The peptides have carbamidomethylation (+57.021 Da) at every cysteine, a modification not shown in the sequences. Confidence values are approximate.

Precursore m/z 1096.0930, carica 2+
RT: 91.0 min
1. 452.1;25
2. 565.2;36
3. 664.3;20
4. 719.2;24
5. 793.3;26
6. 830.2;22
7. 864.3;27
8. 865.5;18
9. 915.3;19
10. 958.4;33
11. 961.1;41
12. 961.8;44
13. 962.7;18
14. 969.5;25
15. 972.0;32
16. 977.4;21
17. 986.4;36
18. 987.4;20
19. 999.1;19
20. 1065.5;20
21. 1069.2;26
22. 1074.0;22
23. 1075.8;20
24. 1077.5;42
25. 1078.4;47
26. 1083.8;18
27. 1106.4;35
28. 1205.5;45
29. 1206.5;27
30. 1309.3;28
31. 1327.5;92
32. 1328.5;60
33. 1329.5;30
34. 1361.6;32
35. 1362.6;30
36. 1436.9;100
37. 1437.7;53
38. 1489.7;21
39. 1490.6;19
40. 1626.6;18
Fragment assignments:
y(3) +YNR 452.1
y(4) +I 565.2
y(5) +V 664.3
y(6) +E 793.3
y(7) +A 864.3
y(8) +I 977.4
y(9) +E 1106.4
y(10) +V 1205.5
y(12) +GV 1361.6
y(14) +GA 1489.7
b(8) 830.2
b(10) +GV 986.4
b(13) +VEI 1327.5
b(16) +AEV 1626.6
b(10)+i 987.4
y(10)+i 1206.5
b(13)+i 1328.5
y(12)+i 1362.6
y(14)+i 1490.6
Peptide: LAQIFEGAGVVEIAEVIYNR
ID confidence: 99%
Next best: none
PTMs: none
Formula: C100H159N25O30
Explained intensity: 47%
Bond coverage: 10 of 19
Precursor neutral mass: 2190.171 Da
Order taken from the database: L1-E6, G7-A8, G9-V10, Y18-R20

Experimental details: Digestion protease: trypsin. Precursor fragmentation: CID. Low-resolution MS/MS; allow 0.5 m/z on fragment masses.